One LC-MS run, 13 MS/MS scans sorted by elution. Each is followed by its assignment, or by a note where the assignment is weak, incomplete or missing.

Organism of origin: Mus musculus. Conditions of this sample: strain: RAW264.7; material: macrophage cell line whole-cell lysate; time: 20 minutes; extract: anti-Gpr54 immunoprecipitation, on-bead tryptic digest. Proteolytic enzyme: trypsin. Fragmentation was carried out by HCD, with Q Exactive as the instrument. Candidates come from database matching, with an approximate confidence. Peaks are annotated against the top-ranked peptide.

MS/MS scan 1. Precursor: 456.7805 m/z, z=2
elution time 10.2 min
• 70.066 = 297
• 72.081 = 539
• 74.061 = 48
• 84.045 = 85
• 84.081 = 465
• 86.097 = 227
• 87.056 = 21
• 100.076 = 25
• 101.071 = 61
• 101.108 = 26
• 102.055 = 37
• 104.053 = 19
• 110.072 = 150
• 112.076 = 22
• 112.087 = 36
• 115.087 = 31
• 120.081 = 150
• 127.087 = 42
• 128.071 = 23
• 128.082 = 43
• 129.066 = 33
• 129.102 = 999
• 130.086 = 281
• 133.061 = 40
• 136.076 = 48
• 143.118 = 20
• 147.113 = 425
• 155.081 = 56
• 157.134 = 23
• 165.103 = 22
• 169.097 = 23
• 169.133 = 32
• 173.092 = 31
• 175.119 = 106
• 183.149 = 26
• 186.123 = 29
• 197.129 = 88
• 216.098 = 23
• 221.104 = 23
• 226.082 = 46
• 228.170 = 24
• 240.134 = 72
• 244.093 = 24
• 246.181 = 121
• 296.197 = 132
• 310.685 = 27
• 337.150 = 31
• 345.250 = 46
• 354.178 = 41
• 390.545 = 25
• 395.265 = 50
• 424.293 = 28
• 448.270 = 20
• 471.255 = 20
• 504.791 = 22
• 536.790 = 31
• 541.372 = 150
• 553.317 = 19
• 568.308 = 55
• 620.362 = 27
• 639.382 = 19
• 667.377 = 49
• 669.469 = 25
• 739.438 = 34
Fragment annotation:
147.113: y1 +K
246.181: y2 +V
345.250: y3 +V
541.372: y5 +PV
669.469: y6 +K
244.093: b2 +(fo)-SQ
568.308: b5 +KPV
667.377: b6 +V
129.102: y1-18
130.086: y1-17
228.170: y2-18
226.082: b2-18
354.178: b3-18
216.098: a2
639.382: a6
448.270: precursor-17^2
296.197: int PVV
395.265: int PVVV
424.293: int KPVV
70.066: immonium P
72.081: immonium V
84.045: immonium Q-17
84.081: immonium K-17
101.071: immonium Q
101.108: immonium K
Proposed sequence: (fo)-SQKPVVVK
Confidence in the match: 0.90
Organism: Mus musculus
Precursor neutral mass: 911.546 Da

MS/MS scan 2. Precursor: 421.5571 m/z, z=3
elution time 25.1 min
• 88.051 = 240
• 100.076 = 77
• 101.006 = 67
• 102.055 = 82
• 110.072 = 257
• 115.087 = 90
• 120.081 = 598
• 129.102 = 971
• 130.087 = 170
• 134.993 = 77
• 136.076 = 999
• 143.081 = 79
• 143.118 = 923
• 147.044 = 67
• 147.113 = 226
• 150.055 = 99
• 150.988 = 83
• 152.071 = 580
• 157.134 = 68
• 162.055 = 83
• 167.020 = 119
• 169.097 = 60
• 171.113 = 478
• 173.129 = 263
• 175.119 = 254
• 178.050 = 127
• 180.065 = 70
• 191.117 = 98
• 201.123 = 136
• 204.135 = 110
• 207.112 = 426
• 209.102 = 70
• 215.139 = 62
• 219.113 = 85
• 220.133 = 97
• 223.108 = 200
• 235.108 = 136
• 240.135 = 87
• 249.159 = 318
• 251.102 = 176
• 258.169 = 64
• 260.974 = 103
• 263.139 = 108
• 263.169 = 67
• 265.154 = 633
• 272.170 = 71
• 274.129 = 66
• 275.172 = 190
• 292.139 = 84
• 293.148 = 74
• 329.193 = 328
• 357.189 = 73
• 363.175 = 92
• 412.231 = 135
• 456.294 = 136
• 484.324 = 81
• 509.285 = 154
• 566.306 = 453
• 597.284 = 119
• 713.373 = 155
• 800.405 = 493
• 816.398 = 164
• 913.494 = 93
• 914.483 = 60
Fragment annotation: no assignments
Proposed sequence: no reliable match
Precursor neutral mass: 1261.649 Da

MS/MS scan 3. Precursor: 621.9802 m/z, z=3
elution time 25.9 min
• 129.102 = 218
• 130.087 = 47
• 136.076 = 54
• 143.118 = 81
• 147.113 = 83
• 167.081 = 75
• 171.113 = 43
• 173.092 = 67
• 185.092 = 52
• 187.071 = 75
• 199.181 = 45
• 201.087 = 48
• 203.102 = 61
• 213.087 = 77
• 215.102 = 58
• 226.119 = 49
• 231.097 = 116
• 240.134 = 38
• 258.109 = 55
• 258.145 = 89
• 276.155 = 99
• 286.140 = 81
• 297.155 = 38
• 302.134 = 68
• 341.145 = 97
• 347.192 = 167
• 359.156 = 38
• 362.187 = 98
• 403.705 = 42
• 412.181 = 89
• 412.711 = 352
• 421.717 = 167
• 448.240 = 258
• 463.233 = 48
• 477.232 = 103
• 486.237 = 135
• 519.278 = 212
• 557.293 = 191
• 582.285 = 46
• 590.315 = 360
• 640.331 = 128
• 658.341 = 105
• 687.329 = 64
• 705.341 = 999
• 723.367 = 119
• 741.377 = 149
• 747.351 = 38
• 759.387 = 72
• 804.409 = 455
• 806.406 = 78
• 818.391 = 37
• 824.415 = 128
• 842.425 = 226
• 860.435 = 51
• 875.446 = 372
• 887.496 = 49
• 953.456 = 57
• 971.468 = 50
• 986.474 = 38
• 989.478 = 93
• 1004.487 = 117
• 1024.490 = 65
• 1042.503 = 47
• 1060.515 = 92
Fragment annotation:
147.113: y1 +K
276.155: y2 +E
347.192: y3 +A
448.240: y4 +T
519.278: y5 +A
590.315: y6 +A
705.341: y7 +D
804.409: y8 +V
875.446: y9 +A
1004.487: y10 +E
747.351: y15^2
557.293: b5
658.341: b6 +T
759.387: b7 +T
860.435: b8 +T
989.478: b9 +E
1060.515: b10 +A
129.102: y1-18
130.087: y1-17
258.145: y2-18
687.329: y7-18
986.474: y10-18
640.331: b6-18
741.377: b7-18
842.425: b8-18
421.717: b8-18^2
971.468: b9-18
486.237: b9-18^2
1042.503: b10-18
143.118: int AV-28
171.113: int AV
173.092: int AT
185.092: int TT-18
187.071: int GE
201.087: int EA
203.102: int TT
213.087: int ET-18
215.102: int VD
231.097: int ET
258.109: int DAA
286.140: int AVD
302.134: int TEA
359.156: int DAAT
Proposed sequence: (fo)-TLKGETTTEAVDAATAEK
Confidence in the match: 0.75
Lower-ranked matches: T(fo)LKGETTTEAVDAATAEK (prob. 0.05); another sequence or form (prob. 0.20)
Positional isomers that this scan does not fully resolve.
Precursor neutral mass: 1862.919 Da

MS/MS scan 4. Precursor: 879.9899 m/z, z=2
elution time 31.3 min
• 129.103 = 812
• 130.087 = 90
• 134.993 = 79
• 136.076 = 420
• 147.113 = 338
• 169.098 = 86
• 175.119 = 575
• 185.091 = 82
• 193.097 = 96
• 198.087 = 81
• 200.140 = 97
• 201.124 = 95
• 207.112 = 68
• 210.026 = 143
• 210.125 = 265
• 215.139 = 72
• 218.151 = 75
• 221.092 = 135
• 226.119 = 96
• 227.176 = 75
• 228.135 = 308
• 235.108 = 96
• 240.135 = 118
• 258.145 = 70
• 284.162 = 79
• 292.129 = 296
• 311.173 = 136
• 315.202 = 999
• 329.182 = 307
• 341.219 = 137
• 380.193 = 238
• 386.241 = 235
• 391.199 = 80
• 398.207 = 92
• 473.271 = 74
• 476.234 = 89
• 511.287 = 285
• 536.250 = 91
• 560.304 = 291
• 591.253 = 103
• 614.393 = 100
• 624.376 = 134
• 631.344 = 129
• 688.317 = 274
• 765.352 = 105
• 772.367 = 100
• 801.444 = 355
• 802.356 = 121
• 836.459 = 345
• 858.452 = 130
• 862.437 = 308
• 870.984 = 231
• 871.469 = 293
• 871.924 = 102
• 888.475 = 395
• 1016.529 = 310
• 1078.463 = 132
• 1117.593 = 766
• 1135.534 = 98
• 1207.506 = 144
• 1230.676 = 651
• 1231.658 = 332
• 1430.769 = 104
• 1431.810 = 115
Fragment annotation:
147.113: y1 +K
218.151: y2 +A
315.202: y3 +P
386.241: y4 +A
473.271: y5 +S
560.304: y6 +S
631.344: y7 +A
801.444: y9 +GL
888.475: y10 +S
1016.529: y11 +Q
1117.593: y12 +T
1230.676: y13 +L
1430.769: y15 +SL
228.135: b2 +K(fo)A
329.182: b3 +T
130.087: y1-17
201.124: y2-17
210.125: b2-18
311.173: b3-18
398.207: b4-18
511.287: b5-18
624.376: b6-18
129.103: a1
200.140: a2
870.984: precursor-18^2
871.469: precursor-17^2
169.098: int AP
215.139: int LT
227.176: int LL
240.135: int APA
258.145: int SGL
Proposed sequence: K(fo)ATSLLTQSGLASSAPAK
Confidence in the match: 0.60
Lower-ranked matches: (fo)-KATSLLTQSGLASSAPAK (prob. 0.30)
Positional isomers that this scan does not fully resolve.
Organism: Mus musculus
Precursor neutral mass: 1757.965 Da

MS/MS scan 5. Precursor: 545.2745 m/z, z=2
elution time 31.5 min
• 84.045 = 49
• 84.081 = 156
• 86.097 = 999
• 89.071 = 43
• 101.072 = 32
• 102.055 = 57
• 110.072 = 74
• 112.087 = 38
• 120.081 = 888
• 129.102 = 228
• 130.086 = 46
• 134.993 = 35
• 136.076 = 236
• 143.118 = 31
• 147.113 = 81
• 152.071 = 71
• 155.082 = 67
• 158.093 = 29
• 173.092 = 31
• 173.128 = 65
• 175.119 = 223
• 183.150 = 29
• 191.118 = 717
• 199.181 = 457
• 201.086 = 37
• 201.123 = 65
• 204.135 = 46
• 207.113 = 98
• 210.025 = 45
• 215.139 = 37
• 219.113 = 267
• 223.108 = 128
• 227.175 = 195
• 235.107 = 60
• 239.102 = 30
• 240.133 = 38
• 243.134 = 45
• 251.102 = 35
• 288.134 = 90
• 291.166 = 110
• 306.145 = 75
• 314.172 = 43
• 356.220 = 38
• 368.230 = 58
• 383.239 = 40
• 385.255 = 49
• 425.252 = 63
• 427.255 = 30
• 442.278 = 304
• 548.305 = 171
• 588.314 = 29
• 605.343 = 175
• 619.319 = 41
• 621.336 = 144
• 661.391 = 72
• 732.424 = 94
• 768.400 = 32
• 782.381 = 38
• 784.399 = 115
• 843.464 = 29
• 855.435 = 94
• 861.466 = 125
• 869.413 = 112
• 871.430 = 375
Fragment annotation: no assignments
Proposed sequence: unidentified
Precursor neutral mass: 1088.534 Da

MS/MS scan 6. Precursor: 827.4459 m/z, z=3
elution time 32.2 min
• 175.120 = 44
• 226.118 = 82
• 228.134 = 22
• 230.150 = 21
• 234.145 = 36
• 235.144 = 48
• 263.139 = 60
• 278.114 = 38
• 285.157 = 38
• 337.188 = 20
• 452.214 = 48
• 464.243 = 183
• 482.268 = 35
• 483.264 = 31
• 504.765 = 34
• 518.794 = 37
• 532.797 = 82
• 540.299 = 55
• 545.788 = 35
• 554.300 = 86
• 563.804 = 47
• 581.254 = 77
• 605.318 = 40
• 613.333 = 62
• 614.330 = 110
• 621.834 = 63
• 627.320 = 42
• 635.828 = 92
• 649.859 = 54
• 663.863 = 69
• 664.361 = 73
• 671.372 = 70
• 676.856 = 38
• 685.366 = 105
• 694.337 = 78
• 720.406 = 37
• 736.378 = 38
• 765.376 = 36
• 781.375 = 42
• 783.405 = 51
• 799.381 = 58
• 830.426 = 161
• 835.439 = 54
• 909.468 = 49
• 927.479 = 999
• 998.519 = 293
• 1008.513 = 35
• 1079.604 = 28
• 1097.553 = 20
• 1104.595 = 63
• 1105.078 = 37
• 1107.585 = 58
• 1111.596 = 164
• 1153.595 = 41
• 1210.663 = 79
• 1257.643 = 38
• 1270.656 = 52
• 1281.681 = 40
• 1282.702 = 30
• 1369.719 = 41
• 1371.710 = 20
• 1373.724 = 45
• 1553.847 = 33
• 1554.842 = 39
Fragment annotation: no assignments
Proposed sequence: no reliable match
Precursor neutral mass: 2479.316 Da

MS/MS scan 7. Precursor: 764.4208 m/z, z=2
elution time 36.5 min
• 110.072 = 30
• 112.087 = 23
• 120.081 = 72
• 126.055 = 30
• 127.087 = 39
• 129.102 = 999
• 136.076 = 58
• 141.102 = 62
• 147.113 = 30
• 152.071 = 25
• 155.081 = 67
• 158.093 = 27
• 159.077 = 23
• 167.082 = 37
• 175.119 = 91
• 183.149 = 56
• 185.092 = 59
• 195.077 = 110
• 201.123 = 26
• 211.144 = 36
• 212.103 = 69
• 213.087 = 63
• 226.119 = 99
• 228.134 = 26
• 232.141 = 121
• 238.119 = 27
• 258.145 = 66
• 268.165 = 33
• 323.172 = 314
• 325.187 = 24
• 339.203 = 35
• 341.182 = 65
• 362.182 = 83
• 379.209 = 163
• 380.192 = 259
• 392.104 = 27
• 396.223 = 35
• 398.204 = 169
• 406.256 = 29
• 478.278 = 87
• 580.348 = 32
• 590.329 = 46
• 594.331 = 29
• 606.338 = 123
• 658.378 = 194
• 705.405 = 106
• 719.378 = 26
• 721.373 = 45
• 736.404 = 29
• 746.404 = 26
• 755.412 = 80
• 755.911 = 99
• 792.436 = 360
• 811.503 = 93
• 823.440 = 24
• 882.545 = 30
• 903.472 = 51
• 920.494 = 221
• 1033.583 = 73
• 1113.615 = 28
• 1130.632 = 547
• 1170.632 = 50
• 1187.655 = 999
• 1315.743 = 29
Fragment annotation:
175.119: y1 +R
232.141: y2 +G
379.209: y3 +F
478.278: y4 +V
606.338: y5 +Q
705.405: y6 +V
792.436: y7 +S
920.494: y8 +Q
1033.583: y9 +L
1130.632: y10 +P
1187.655: y11 +G
594.331: y11^2
1315.743: y12 +K
658.378: y12^2
126.055: b1 +(fo)-P
213.087: b2 +S
341.182: b3 +K
398.204: b4 +G
736.404: b7 +PLQ
823.440: b8 +S
158.093: y1-17
362.182: y3-17
903.472: y8-17
1113.615: y10-17
1170.632: y11-17
195.077: b2-18
323.172: b3-18
380.192: b4-18
590.329: b6-18
719.378: b7-17
185.092: a2
755.412: precursor-18^2
755.911: precursor-17^2
127.087: int GP-28
155.081: int GP
183.149: int PL-28
211.144: int PL
228.134: int VQ
268.165: int GPL
339.203: int PLQ
396.223: int GPLQ
112.087: immonium R-17
120.081: immonium F
Proposed sequence: (fo)-PSKGPLQSVQVFGR
Confidence in the match: 0.90
Organism: Mus musculus
Precursor neutral mass: 1526.827 Da

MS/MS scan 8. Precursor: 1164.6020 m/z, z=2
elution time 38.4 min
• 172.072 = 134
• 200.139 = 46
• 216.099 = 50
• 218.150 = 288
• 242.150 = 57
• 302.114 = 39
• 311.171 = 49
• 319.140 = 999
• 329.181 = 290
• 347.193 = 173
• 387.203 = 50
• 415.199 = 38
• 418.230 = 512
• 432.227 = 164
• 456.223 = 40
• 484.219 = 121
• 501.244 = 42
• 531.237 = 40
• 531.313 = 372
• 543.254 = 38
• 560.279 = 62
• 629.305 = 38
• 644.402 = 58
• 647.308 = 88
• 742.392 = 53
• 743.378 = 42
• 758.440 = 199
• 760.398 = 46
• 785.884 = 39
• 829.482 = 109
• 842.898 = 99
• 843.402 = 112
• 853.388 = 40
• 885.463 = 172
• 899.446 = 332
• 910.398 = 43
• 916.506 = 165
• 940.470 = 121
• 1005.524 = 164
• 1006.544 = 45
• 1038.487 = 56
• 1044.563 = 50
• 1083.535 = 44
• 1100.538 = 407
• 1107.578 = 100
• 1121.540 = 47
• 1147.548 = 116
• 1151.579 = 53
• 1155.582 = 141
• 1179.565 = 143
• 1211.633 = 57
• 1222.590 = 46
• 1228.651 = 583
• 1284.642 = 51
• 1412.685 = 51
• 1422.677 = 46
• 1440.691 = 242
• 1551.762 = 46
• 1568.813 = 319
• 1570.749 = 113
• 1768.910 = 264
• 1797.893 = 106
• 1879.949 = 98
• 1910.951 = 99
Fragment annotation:
218.150: y2 +AK
347.193: y3 +E
418.230: y4 +A
531.313: y5 +L
644.402: y6 +L
758.440: y7 +N
829.482: y8 +A
916.506: y9 +S
1044.563: y10 +Q
1228.651: y12 +PS
1440.691: y14 +D(-h2o)D
1568.813: y15 +K
1768.910: y17 +SL
1005.524: y19^2 +IQ
1107.578: y21^2 +GF
172.072: b2 +NG
319.140: b3 +F
432.227: b4 +I
560.279: b5 +Q
647.308: b6 +S
760.398: b7 +L
1100.538: b10 +KD(-h2o)D
1284.642: b12 +PS
1412.685: b13 +Q
1570.749: b15 +SA
785.884: b15^2
842.898: b16^2 +N
1797.893: b17 +L
899.446: b17^2
1910.951: b18 +L
200.139: y2-18
329.181: y3-18
1211.633: y12-17
1422.677: y14-18
1551.762: y15-17
1879.949: y18-17
940.470: y18-17^2
302.114: b3-17
415.199: b4-17
543.254: b5-17
629.305: b6-18
742.392: b7-18
743.378: b7-17
1179.565: b11-18
1155.582: precursor-18^2
216.099: int QS
242.150: int IQ
843.402: b16^2 M+1
Proposed sequence: NGFIQSLKD(-h2o)DPSQSANLLAEAK
Confidence in the match: 0.45
Lower-ranked matches: NGFIQSLKDD(-h2o)PSQSANLLAEAK (prob. 0.45)
Positional isomers that this scan does not fully resolve.
Organism: Staphylococcus aureus
Precursor neutral mass: 2327.189 Da

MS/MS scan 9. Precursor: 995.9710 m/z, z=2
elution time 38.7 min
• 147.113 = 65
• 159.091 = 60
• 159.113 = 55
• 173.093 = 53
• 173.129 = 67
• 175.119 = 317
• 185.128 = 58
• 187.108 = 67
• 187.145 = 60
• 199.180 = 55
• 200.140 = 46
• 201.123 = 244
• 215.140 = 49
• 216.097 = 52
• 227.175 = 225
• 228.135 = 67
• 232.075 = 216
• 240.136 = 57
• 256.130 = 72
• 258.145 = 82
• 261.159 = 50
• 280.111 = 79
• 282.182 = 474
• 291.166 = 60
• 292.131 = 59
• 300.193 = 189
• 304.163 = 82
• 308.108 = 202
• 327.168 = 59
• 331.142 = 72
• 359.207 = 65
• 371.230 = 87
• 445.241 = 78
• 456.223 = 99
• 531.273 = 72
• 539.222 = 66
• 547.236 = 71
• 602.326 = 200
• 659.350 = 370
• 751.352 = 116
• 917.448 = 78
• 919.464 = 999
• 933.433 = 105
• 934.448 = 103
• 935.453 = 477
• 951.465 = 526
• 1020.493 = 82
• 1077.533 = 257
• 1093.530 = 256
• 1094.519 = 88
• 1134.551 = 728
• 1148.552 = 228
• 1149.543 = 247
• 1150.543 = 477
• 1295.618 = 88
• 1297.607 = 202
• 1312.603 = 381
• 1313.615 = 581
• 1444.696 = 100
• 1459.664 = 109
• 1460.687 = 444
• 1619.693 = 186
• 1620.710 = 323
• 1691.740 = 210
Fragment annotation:
175.119: y1 +R
304.163: y2 +E
602.326: y5 +GQI
659.350: y6 +G
935.453: y8 +P(ox)Y
1093.530: y10 +GT
1150.543: y11 +G
1313.615: y12 +Y
1460.687: y13 +F
1620.710: y14 +C(cam)
1691.740: y15 +A
201.123: b2 +LS
300.193: b3 +V
371.230: b4 +A
917.448: y8-18
1295.618: y12-18
282.182: b3-18
173.129: a2
159.113: int SV-28
187.108: int SV
216.097: int GGT
232.075: int AC(cam)
240.136: int SVA-18
258.145: int SVA
280.111: int C(cam)F-28
308.108: int C(cam)F
331.142: int VAC(cam)
Proposed sequence: LSVAC(cam)FYGGTP(ox)YGGQIER
Confidence in the match: 0.70
Lower-ranked matches: another sequence or form (prob. 0.30)
Precursor neutral mass: 1989.927 Da

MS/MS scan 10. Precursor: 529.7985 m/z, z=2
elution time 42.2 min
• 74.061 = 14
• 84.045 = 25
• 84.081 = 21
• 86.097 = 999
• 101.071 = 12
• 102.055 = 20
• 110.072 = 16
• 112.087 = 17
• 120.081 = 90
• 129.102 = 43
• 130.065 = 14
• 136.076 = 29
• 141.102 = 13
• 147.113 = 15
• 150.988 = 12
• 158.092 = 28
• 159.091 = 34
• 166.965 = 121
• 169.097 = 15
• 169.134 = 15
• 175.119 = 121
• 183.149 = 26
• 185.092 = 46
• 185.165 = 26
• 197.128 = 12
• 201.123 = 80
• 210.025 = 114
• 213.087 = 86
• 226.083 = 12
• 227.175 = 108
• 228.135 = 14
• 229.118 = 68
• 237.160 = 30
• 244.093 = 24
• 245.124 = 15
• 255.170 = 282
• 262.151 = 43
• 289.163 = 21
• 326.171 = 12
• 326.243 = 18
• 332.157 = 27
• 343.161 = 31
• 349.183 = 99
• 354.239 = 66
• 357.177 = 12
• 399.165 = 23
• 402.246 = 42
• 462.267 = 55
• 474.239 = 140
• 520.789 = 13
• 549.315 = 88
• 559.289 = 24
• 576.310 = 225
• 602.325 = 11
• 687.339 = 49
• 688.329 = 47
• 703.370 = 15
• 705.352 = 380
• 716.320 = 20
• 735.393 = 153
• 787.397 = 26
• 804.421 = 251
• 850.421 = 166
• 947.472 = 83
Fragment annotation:
175.119: y1 +R
262.151: y2 +S
349.183: y3 +S
462.267: y4 +L
576.310: y5 +N
705.352: y6 +E
804.421: y7 +V
255.170: b2 +(fo)-LI
354.239: b3 +V
158.092: y1-17
245.124: y2-17
332.157: y3-17
559.289: y5-17
687.339: y6-18
688.329: y6-17
787.397: y7-17
237.160: b2-18
227.175: a2
326.243: a3
520.789: precursor-18^2
201.123: int LS
226.083: int EN-18
228.135: int NL
229.118: int VE
244.093: int EN
343.161: int VEN
357.177: int ENL
84.045: immonium E-18
86.097: immonium L/I
102.055: immonium E
112.087: immonium R-17
Proposed sequence: (fo)-LIVENLSSR
Confidence in the match: 0.85
Lower-ranked matches: another sequence or form (prob. 0.15)
Precursor neutral mass: 1057.582 Da

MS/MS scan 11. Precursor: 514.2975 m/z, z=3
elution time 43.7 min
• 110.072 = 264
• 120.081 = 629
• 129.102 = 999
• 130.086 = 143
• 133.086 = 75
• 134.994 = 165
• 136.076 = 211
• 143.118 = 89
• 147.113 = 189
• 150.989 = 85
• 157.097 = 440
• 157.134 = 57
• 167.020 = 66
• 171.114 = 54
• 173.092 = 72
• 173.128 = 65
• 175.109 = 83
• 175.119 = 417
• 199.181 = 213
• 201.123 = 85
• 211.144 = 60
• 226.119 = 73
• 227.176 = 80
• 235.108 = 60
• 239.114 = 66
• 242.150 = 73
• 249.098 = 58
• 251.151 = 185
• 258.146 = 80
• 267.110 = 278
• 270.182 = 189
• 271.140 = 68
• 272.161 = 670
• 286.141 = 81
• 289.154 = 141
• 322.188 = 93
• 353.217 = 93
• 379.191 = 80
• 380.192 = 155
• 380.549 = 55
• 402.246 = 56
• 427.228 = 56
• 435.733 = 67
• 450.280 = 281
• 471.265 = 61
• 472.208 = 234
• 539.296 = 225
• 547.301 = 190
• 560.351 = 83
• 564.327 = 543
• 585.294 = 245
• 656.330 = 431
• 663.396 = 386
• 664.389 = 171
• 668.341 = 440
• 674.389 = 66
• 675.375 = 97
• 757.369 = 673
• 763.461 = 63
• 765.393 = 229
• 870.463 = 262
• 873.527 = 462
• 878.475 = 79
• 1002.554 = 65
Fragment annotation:
175.119: y1 +R
322.188: y2 +F
450.280: y3 +K
564.327: y4 +N
663.396: y5 +V
873.527: y7 +PI
1002.554: y8 +E
380.549: y9^3 +H
289.154: b2 +(fo)-FL
402.246: b3 +L
539.296: b4 +H
668.341: b5 +E
765.393: b6 +P
878.475: b7 +I
547.301: y4-17
674.389: y11-18^2
271.140: b2-18
675.375: b11-17^2
380.192: int LHE
110.072: immonium H
120.081: immonium F
Proposed sequence: (fo)-FLLHEPIVNKFR
Confidence in the match: 0.80
Lower-ranked matches: another sequence or form (prob. 0.20)
Precursor neutral mass: 1539.871 Da

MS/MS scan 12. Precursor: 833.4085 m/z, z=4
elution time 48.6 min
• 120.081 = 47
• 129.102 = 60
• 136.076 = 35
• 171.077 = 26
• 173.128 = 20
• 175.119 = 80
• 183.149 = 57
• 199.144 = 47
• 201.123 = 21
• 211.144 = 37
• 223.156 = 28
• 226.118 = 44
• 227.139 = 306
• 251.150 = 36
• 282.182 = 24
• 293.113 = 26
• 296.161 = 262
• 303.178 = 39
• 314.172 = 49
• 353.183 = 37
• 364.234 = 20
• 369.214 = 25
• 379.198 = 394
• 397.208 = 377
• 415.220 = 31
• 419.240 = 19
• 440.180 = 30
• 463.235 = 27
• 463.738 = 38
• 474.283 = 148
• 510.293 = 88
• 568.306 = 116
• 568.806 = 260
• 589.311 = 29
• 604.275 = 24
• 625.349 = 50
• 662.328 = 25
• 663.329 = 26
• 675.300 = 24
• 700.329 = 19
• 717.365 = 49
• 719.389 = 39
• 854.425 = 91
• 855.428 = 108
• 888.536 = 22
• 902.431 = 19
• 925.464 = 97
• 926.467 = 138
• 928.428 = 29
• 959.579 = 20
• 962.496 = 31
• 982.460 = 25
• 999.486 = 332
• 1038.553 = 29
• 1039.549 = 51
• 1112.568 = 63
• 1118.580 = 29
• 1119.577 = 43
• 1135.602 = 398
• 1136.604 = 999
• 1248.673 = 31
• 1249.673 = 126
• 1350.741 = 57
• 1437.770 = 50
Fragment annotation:
175.119: y1 +R
303.178: y2 +Q
675.300: y5 +NEE
902.431: y7 +NL
999.486: y8 +P
1112.568: y9 +L
604.275: b5
928.428: b15^2
982.460: y8-17
440.180: b4-17
120.081: immonium F
136.076: immonium Y
Proposed sequence: (fo)-ADNKFNKEQQNAFYEILHLPNLNEEQR
Confidence in the match: 0.25
Lower-ranked matches: ADNK(fo)FNKEQQNAFYEILHLPNLNEEQR (prob. 0.05); another sequence or form (prob. 0.70)
Positional isomers that this scan does not fully resolve.
Precursor neutral mass: 3329.605 Da

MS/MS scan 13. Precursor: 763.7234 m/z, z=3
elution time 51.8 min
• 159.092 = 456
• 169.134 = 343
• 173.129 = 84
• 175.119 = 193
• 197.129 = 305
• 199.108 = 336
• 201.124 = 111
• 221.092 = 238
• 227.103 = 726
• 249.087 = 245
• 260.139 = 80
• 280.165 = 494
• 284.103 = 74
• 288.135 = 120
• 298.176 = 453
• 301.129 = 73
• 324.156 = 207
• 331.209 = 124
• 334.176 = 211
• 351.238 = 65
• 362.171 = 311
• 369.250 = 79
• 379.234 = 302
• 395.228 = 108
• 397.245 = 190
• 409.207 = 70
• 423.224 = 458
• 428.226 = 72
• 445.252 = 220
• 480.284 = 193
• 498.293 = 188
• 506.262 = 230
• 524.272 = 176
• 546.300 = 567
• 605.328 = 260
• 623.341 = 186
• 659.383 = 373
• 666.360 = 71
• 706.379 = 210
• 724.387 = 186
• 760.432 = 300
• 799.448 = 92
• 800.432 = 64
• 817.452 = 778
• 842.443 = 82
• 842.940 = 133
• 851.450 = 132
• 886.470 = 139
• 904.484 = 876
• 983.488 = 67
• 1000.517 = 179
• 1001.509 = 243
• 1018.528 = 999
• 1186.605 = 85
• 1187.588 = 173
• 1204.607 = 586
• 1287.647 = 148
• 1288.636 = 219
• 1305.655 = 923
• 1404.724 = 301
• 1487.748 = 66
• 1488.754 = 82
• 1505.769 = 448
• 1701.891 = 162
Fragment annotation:
175.119: y1 +R
331.209: y3 +GV
445.252: y4 +N
546.300: y5 +T
659.383: y6 +L
760.432: y7 +T
817.452: y8 +G
904.484: y9 +S
1018.528: y10 +N
1204.607: y11 +W
1305.655: y12 +T
1404.724: y13 +V
1505.769: y14 +T
1701.891: y16 +PV
851.450: y16^2
249.087: b2 +(fo)-GY
362.171: b3 +L
428.226: y4-17
799.448: y8-18
800.432: y8-17
886.470: y9-18
1000.517: y10-18
1001.509: y10-17
1186.605: y11-18
1187.588: y11-17
1287.647: y12-18
1288.636: y12-17
1487.748: y14-18
1488.754: y14-17
842.443: y16-18^2
842.940: y16-17^2
221.092: a2
334.176: a3
169.134: int PV-28
173.129: int VT-28
197.129: int PV
199.108: int PE-28
201.124: int VT
227.103: int PE
260.139: int TW-28
280.165: int PVT-18
288.135: int TW
298.176: int PVT
301.129: int WN
324.156: int PEP
397.245: int PVTV
423.224: int PEPV
498.293: int PVTVT
524.272: int PEPVT
623.341: int PEPVTV
159.092: immonium W
Proposed sequence: (fo)-GYLPEPVTVTWNSGTLTNGVR
Confidence in the match: 0.40
Lower-ranked matches: another sequence or form (prob. 0.60)
Precursor neutral mass: 2288.148 Da